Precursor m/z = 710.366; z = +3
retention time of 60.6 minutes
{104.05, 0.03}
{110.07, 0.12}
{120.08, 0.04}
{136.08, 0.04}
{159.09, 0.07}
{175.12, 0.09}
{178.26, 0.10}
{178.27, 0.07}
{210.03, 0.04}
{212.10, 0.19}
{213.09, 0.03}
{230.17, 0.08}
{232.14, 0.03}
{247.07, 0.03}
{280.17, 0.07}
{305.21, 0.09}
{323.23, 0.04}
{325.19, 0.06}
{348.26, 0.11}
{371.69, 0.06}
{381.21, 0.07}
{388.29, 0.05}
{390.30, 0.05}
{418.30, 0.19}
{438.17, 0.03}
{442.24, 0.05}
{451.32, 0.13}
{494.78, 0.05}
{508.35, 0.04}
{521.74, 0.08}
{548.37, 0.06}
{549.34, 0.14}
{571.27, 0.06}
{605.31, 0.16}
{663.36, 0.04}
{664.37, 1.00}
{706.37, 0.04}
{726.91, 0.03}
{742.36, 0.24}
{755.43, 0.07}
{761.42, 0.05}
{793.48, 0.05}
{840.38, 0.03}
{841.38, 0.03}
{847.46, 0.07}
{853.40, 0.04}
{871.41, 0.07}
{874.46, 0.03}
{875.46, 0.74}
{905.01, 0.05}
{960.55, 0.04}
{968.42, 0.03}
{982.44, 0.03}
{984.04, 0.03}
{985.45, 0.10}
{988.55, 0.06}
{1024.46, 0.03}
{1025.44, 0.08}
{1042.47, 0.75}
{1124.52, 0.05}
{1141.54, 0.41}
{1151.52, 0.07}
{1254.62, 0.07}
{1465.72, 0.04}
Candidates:
- (tmtpro)-IMDPNIVGNEHYD(-h2o)VAR: 85%
Mods: a TMTpro tag on the N-terminus and dehydration on D13
Molecular formula: C87[13C]7H146N24[15N]2O28S
Monoisotopic mass: 2128.0696 Da
Intensity explained: 78%
What each peak is:
* 104.05 = imm M
* 110.07 = imm H
* 136.08 = imm Y
* 175.12 = y1
* 212.10 = int PN
* 213.09 = int DP
* 247.07 = int MD
* 305.21 = tag ion
* 325.19 = int PNI
* 371.69 = y6²⁺
* 390.30 = a1
* 418.30 = b1
* 438.17 = int GNEH
* 442.24 = y4
* 521.74 = y9²⁺
* 549.34 = b2
* 571.27 = y10²⁺
* 605.31 = y5
* 664.37 = b3
* 742.36 = y6
* 761.42 = b4
* 847.46 = a5
* 853.40 = y7-H2O
* 871.41 = y7
* 875.46 = b5
* 960.55 = a6
* 968.42 = y8-NH3
* 985.45 = y8
* 988.55 = b6
* 1024.46 = y9-H2O
* 1025.44 = y9-NH3
* 1042.47 = y9
* 1124.52 = y10-NH3
* 1141.54 = y10
* 1254.62 = y11
* 1465.72 = y13

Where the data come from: The sample under study is from Mus musculus. Experimental condition: material: heart. Protein digestion was performed with trypsin. Setup: Orbitrap Fusion Lumos, HCD.